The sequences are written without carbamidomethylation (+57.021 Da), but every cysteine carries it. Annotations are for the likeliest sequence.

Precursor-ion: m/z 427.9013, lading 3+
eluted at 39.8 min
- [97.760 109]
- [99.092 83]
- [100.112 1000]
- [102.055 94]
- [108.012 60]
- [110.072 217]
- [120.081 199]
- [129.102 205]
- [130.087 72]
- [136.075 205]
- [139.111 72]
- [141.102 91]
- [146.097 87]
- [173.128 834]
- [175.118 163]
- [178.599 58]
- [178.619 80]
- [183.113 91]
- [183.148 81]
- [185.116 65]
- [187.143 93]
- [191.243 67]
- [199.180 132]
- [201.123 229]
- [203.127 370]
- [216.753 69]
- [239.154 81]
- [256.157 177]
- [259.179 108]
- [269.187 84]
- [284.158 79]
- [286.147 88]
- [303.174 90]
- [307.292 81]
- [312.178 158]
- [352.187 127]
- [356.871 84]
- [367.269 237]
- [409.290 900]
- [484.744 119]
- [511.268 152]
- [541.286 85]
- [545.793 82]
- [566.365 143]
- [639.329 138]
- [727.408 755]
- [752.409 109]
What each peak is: [(175.118, "y1"), (303.174, "y2"), (511.268, "y4"), (639.329, "y5"), (752.409, "y6"), (484.744, "y8++"), (541.286, "y9++"), (201.123, "b2"), (286.147, "y2-NH3"), (183.113, "b2-H2O"), (173.128, "a2"), (102.055, "imm. E"), (110.072, "imm. H")]
ID: SLLSELQHAQR, probability 99%
Monoisotopic mass: 1280.6837 Da | Error: -1.3 ppm | Explained intensity: 28% | Cleavages seen: 7 of 10 | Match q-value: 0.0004 | Protein: Guanylate-binding protein 5 (GBP5, Q96PP8)

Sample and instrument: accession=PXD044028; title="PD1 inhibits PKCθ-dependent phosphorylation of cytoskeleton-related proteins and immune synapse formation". organism=Homo sapiens. Sample details: material: primary CD4 T cells; extract: anti-PKCθ immunoprecipitation. enzyme=trypsin.